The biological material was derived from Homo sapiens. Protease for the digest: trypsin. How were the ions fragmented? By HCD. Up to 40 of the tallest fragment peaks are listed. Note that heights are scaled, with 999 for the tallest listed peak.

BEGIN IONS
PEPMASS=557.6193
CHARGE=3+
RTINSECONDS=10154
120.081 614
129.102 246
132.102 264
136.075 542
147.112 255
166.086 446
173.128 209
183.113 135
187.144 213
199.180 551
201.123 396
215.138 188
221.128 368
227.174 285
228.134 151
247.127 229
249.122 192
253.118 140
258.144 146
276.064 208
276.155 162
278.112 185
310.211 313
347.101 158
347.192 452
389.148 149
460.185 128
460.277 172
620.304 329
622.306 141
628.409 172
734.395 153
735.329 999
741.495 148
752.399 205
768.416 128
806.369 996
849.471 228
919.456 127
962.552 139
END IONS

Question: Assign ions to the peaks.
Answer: {"120.081": "imm F", "129.102": "y1-H2O+", "136.075": "imm Y", "147.112": "y1+", "187.144": "int. LT-CO", "199.180": "a2+", "215.138": "int. LT", "221.128": "int. TF-CO", "227.174": "b2+", "228.134": "int. NL", "249.122": "int. TF", "258.144": "y2-H2O+", "276.064": "int. DC(+57.02)", "276.155": "y2+", "278.112": "int. YN", "310.211": "b3-H2O+", "347.101": "int. ADC(+57.02)", "347.192": "y3+", "389.148": "int. DC(+57.02)I", "460.185": "int. LADC(+57.02)", "460.277": "y4+", "620.304": "y5+", "734.395": "b6-H2O+", "735.329": "y6+", "752.399": "b6+", "806.369": "y7+", "919.456": "y8+"}

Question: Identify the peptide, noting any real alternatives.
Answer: LLTFYNLADC(+57.02)IAEK
How sure: 99%